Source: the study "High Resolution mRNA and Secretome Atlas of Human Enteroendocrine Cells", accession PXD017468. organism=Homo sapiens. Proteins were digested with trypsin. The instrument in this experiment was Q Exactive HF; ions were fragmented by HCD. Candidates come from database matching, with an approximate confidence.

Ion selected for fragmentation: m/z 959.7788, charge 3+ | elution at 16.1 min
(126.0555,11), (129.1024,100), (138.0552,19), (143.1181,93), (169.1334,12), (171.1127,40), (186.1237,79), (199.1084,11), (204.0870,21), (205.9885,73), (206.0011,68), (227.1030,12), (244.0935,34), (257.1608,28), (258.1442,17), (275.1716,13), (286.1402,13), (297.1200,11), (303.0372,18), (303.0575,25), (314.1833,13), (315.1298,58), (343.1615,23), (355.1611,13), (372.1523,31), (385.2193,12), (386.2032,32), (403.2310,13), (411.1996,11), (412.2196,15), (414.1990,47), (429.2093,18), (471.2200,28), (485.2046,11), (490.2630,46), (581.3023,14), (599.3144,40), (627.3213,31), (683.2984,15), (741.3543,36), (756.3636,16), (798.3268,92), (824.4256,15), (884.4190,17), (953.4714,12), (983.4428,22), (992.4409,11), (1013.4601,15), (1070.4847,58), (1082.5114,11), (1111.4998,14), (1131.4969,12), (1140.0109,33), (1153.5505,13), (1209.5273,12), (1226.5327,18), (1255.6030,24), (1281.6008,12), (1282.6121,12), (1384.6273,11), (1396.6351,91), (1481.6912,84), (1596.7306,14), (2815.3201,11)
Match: AVDGAGKPGAEEAQDPEGKGEQEHSQQK (0.99)
Elemental formula: C117H185N37O48
Theoretical neutral mass: 2876.3173 Da
Matched intensity: 71%
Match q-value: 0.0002
Taxon: Homo sapiens
Precursor neutral mass: 2876.315 Da
Termini: one end was not made by the enzyme
Residues whose order the peaks leave open: A1-V2, P8-A10, P16-E17, G18-K19, Q27-K28
Assignments: {"129.1024": "y1-18", "143.1181": "a2", "1396.6351": "b15", "1481.6912": "y13", "186.1237": "int GK", "1070.4847": "y9", "315.1298": "int AQD", "414.1990": "b5", "490.2630": "y4", "171.1127": "b2", "599.3144": "b7", "741.3543": "y13^2+", "244.0935": "int QD", "1140.0109": "y21^2+", "386.2032": "y3-17", "627.3213": "y5", "257.1608": "y2-18", "471.2200": "b6", "1255.6030": "y11", "343.1615": "b4", "258.1442": "a3", "884.4190": "y7", "756.3636": "y6", "412.2196": "int PEGK", "1013.4601": "y8", "824.4256": "b10", "1596.7306": "y14", "581.3023": "b7-18", "275.1716": "y2", "403.2310": "y3", "1153.5505": "b13", "286.1402": "b3", "314.1833": "int GAGK", "355.1611": "int PGAE", "385.2193": "y3-18", "1131.4969": "y21-17^2+", "1282.6121": "b14 13C", "1281.6008": "b14", "227.1030": "int PE", "953.4714": "b11", "1082.5114": "b12", "199.1084": "int PE-28"}